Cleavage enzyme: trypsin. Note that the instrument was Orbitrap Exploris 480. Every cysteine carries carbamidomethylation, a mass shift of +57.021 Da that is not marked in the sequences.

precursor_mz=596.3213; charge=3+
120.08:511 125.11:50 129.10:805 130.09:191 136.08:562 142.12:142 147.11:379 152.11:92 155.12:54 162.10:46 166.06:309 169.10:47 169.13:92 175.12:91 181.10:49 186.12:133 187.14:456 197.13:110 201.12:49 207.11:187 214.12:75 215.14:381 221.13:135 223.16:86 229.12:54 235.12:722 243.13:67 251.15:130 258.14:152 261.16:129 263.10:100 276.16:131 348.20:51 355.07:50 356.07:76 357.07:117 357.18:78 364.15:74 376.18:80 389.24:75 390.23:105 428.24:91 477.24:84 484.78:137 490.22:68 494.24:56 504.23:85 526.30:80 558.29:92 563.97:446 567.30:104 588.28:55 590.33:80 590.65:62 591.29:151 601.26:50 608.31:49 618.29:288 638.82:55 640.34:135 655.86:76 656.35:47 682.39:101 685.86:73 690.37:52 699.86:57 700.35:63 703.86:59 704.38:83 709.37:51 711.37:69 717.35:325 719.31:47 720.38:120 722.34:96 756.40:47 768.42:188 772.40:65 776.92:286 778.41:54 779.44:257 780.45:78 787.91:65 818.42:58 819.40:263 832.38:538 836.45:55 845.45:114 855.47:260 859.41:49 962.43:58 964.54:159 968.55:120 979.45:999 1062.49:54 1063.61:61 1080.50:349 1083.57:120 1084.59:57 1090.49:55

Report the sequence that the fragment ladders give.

Precursor (3+) at m/z 596.3213: neutral mass 1785.942 Da.

y ions: C-terminus first, starting mass water plus a proton (19.018):
y1 147.11: +128.09 = K
y2 276.16: +129.05 = E
y3 389.24: +113.08 = L/I
y4 526.30: +137.06 = H
y5 640.34: +114.04 = N
y7 855.47: +215.13 = a gap that could be K + S
y8 968.55: +113.08 = L/I
y9 1083.57: +115.02 = D
Interval from the last y ion to the full peptide (MH+): 703.38 = an unread stretch

b-ion series, N-terminus onward, starting at 1.007 (a proton):
b2 235.12: +234.11 = a gap that could be A + Y, or F + S, or H + P
b3 348.20: +113.08 = L/I
b5 591.29: +243.09 = a gap that could be D + Q, or E + N, or G + W
b6 704.38: +113.09 = L/I
b7 819.40: +115.02 = D

These steps get as far as (234.11 Da)L(243.09 Da)LDL(215.13 Da)NHLEK, leaving the gaps open. Mass does not tell L from I, so L stands for either.

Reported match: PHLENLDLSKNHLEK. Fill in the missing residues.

The gap of 234.11 is PH, calculated 234.112.
The gap of 243.09 is EN, calculated 243.086.
The gap of 215.13 is SK, calculated 215.127.
The peptide's calculated mass is 1785.937 Da.

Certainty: high, 99%
Ions assigned:
- y1-H2O+, 129.10
- b2+, 235.12
- y14+++, 563.97
- y1+, 147.11
- y13++, 776.92
- b7+, 819.40
- y7+, 855.47
- y1-NH3+, 130.09
- y2-H2O+, 258.14
- b5+, 591.29
- y8++, 484.78
- y5+, 640.34
- y2+, 276.16
- y8+, 968.55
- y9+, 1083.57
- y12++, 720.38
- y14++, 845.45
- y7++, 428.24
- b6+, 704.38
- y4+, 526.30
- int LEN, 357.18
- y11++, 655.86
- y3+, 389.24
- y12-H2O++, 711.37
- precursor-NH3+++, 590.65
- b12++, 699.86
- int HLEN, 494.24
- y14-H2O++, 836.45
- b3+, 348.20
- b13++, 756.40